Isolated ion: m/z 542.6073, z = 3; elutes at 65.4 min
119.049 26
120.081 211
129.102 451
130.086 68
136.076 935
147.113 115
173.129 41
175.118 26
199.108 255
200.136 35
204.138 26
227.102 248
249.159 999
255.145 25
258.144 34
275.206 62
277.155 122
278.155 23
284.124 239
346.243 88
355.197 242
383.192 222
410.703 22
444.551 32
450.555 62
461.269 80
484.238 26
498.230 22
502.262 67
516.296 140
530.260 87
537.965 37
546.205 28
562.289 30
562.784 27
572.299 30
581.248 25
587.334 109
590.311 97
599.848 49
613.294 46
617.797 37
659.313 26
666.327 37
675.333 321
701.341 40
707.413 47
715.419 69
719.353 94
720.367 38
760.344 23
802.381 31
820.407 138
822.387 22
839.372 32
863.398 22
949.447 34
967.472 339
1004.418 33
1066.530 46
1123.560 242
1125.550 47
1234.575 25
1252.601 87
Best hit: YIPEGVFTEEDAKK - confident, 99%
Mods: none; Formula: C74H112N16O25; Monoisotopic mass: 1624.7985 Da; Intensity explained: 81%; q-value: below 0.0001; Protein match: YnaD (BATR1942_01300, A0ABM5LTX4); Residues: 33-46; Taxon: Bacillus atrophaeus; Observed mass: 1624.800 Da; Stretches of unproven order: Y1-I2
Matched peaks: y1+ at 147.113, y2+ at 275.206, y3+ at 346.243, y4+ at 461.269, y5+ at 590.311, y6+ at 719.353, y7+ at 820.407, y7++ at 410.703, y8+ at 967.472, y8++ at 484.238, y9+ at 1066.530, y10+ at 1123.560, y10++ at 562.289, y11+ at 1252.601, y12++ at 675.333, y12+++ at 450.555, b2+ at 277.155, y1-H2O+ at 129.102, y1-NH3+ at 130.086, y5-H2O+ at 572.299, y6-H2O+ at 701.341, y7-H2O+ at 802.381, y8-H2O+ at 949.447, y11-H2O+ at 1234.575, y11-H2O++ at 617.797, y12-H2O++ at 666.327, a2+ at 249.159, int(PE-CO) at 199.108, int(AK) at 200.136, int(PE) at 227.102, int(PEG) at 284.124, int(PEGV) at 383.192, int(PEGVF) at 530.260, immonium F at 120.081, immonium Y at 136.076

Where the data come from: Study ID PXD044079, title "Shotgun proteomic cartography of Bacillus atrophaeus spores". Sample species: Bacillus atrophaeus ATCC 9372. Conditions of this sample: strain: ATCC 9372; material: spores; extract: SDS-PAGE single band, trypsin digest. Digestion: trypsin. What were the spectra measured on? Q Exactive HF.